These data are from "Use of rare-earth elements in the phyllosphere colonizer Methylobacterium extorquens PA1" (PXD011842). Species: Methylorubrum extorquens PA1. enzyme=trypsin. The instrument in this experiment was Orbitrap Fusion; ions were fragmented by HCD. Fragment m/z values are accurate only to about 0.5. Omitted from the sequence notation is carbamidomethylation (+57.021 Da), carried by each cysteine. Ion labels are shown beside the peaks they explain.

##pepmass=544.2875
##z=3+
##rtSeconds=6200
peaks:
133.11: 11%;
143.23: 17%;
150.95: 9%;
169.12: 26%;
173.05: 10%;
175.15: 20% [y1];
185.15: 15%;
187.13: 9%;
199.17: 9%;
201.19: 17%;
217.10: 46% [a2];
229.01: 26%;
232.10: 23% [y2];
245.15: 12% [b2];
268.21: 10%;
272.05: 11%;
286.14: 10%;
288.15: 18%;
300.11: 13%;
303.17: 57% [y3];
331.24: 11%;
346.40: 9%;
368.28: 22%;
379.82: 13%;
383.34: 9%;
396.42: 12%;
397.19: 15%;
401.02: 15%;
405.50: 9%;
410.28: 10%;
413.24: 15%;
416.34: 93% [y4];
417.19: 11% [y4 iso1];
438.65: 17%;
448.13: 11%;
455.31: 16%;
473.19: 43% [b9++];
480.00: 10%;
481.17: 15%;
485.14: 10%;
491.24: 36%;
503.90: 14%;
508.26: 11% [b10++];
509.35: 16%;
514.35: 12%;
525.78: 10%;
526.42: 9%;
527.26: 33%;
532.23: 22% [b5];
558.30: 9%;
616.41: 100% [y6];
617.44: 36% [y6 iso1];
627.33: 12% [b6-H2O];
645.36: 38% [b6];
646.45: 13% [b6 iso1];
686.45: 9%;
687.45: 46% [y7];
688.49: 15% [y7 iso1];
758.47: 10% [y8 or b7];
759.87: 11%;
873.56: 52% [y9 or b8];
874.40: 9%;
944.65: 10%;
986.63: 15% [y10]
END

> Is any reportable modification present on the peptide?
No reportable modification.

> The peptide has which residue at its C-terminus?
Arginine, symbol R.

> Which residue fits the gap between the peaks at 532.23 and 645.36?
A residue mass of 113.08, that of leucine or isoleucine (L/I), matches the observed gap of 113.13.

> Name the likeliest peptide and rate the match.
LMTDAILDAAAEIAGR
Assignment confidence: 0.99

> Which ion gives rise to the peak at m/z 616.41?
The peak at m/z 616.41 comes from y6, that is, the last 6 residues (AEIAGR), charge 1+.

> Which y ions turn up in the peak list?
y1, y2, y3, y4, y6, y7 and y10.

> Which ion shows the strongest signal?
m/z 616.41, ion y6, the last 6 residues (AEIAGR), charge 1+.

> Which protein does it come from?
Alpha/beta fold hydrolase (KEC54_23905, A0AAX3WEM2), residues 122 to 137.